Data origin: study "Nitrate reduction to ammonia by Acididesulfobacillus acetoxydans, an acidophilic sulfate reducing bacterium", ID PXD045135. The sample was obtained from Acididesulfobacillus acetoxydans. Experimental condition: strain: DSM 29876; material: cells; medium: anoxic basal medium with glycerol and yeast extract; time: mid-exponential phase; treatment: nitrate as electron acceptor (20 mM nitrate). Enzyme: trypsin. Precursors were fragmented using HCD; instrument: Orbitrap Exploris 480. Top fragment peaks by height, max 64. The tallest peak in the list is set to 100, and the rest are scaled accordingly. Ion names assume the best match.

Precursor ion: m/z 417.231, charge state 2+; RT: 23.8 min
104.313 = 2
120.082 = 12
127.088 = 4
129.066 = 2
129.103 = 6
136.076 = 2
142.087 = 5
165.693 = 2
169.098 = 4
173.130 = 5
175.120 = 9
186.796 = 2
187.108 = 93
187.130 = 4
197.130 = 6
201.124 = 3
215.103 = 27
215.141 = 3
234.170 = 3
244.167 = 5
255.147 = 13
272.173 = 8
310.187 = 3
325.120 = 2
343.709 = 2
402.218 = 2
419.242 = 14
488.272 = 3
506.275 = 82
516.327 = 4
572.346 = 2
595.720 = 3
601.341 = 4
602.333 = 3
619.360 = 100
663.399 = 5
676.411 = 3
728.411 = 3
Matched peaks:
ion	m/z
Imm-F	120.082
internal IS-CO	173.130
y1	175.120
a2	187.108
internal IS	201.124
b2	215.103
y2-NH3	255.147
y2	272.173
y5^2	310.187
y3-NH3	402.218
y3	419.242
y4	506.275
y5-NH3	602.333
y5	619.360
Likeliest peptide: DVISFPR (prob. 99%)
Share of listed intensity explained: 82%
Bonds covered: 5 of 6
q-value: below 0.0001
From protein: Asparagine--tRNA ligase (asnS, A0A8S0VW59)
Residues: 450-456
Species: Acididesulfobacillus acetoxydans
Neutral mass: 832.447 Da
Order taken from the database: D1-V2